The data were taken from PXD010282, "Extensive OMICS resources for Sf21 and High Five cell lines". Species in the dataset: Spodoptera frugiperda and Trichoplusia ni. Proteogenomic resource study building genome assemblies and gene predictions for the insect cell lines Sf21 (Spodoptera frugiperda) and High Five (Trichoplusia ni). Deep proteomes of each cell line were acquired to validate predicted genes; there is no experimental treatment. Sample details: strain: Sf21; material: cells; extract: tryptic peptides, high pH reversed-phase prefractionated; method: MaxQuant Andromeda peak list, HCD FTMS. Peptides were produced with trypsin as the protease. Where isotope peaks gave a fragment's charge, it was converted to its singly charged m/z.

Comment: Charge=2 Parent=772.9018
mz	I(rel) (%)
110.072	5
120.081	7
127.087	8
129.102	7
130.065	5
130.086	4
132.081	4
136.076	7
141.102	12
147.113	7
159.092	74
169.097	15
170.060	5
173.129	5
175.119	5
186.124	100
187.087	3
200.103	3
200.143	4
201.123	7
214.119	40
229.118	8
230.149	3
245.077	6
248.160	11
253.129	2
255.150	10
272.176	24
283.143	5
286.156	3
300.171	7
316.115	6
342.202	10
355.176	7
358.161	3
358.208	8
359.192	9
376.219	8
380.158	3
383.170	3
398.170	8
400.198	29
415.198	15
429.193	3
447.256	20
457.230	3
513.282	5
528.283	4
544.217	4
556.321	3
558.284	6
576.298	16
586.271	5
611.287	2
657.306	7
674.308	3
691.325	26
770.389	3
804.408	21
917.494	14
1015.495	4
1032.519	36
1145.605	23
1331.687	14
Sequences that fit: {"NVWLDLIDEAQTK": 0.99}
Modified residues: none | Backbone bonds with an ion: 11 of 12 | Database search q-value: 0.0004 | Precursor neutral mass: 1543.789 Da | Residues the ladder does not order: N1-V2
Marked peaks: a2 (186.124), immonium W (159.092), b2 (214.119), y9 (1032.519), b3 (400.198), y6 (691.325), internal-WL-28 (272.176), y10 (1145.605), y7 (804.408), y4 (447.256), y5 (576.298), internal-WLD (415.198), y8 (917.494), y11 (1331.687), y2 (248.160), internal-LDL (342.202), y3-17 (359.192), y3 (376.219), y3-18 (358.208), internal-LD (229.118), y1-18 (129.102), internal-LD-28 (201.123), internal-WL (300.171), y1 (147.113), internal-DE (245.077), internal-DEA (316.115), y5-18 (558.284), b4 (513.282), y9-17 (1015.495), internal-WLDL (528.283), y1-17 (130.086), b3-17 (383.170), internal-IDE (358.161), internal-AQ (200.103), internal-VW (286.156), y2-18 (230.149), internal-DLID (457.230), b5-17 (611.287)